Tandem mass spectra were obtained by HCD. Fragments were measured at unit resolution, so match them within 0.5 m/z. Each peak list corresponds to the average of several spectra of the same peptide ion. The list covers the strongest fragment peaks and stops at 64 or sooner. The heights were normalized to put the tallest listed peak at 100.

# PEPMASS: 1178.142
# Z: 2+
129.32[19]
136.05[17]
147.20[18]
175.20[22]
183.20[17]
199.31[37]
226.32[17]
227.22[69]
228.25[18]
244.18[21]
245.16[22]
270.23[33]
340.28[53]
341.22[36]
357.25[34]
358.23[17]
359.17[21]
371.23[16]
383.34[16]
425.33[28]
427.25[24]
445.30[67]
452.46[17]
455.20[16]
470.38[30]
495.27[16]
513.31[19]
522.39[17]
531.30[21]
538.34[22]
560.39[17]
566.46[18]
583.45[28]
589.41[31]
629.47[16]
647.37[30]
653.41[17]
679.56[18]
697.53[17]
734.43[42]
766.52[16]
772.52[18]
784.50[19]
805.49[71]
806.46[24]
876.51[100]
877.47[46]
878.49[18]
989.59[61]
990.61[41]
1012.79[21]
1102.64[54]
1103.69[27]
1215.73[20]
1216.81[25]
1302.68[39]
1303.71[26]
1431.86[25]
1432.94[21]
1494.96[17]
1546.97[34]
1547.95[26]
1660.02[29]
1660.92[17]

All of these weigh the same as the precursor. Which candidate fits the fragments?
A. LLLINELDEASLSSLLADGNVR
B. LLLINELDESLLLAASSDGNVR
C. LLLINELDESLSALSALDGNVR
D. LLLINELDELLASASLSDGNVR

Select B (LLLINELDESLLLAASSDGNVR).

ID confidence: confident
Peak identities: 175.20 is y1 | 199.31 is a2 | 227.22 is b2 | 340.28 is b3 | 371.23 is y3-17 | 425.33 is a4 | 427.25 is y4-18 | 445.30 is y4 | 560.39 is y5 | 647.37 is y6 | 679.56 is b6-17 | 734.43 is y7 | 805.49 is y8 | 806.46 is y8 13C | 876.51 is y9 | 877.47 is y9 13C | 989.59 is y10 | 990.61 is y10 13C | 1102.64 is y11 | 1103.69 is y11 13C | 1215.73 is y12 | 1302.68 is y13 | 1303.71 is y13 13C | 1431.86 is y14 | 1432.94 is y14 13C | 1546.97 is y15 | 1547.95 is y15 13C | 1660.02 is y16 | 1660.92 is y16 13C